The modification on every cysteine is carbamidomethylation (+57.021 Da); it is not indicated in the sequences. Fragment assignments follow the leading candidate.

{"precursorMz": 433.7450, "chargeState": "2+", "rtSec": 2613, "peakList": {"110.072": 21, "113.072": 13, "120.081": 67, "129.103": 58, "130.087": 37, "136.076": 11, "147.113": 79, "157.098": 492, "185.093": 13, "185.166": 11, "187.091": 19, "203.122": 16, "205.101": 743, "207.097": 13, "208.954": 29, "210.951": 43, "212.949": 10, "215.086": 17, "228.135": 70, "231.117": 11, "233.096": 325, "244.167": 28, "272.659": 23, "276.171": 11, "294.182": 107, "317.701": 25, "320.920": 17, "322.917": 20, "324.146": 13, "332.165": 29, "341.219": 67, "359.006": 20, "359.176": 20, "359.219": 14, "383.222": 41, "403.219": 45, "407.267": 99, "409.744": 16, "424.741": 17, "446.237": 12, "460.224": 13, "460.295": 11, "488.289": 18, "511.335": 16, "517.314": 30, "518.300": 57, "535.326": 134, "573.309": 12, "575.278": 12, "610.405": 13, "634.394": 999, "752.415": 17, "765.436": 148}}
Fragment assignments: 147.113 -> y1, 294.182 -> y2, 407.267 -> y3, 535.326 -> y4, 634.394 -> y5, 317.701 -> y5^2+, 765.436 -> y6, 383.222 -> y6^2+, 233.096 -> b2, 332.165 -> b3, 460.224 -> b4, 573.309 -> b5, 129.103 -> y1-18, 130.087 -> y1-17, 276.171 -> y2-18, 517.314 -> y4-18, 518.300 -> y4-17, 215.086 -> b2-18, 205.101 -> a2, 424.741 -> parent-18^2+, 203.122 -> internal-MV-28, 228.135 -> internal-VQ, 231.117 -> internal-MV, 341.219 -> internal-VQI, 359.176 -> internal-MVQ, 488.289 -> internal-VQIF, 120.081 -> Imm-F
Best candidate: TMVQIFK (prob. 0.99)
Formula: C40H67N9O10S | Error: +2.6 ppm | Bonds covered: 6 of 6 | Protein match: Aspartate--tRNA ligase, cytoplasmic (DARS1, P14868) | Protein positions: 309-315 | Neutral mass: 865.475 Da | Order not fixed by the main ion series: none

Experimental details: Sample from Homo sapiens. MS2 fragmentation method: HCD.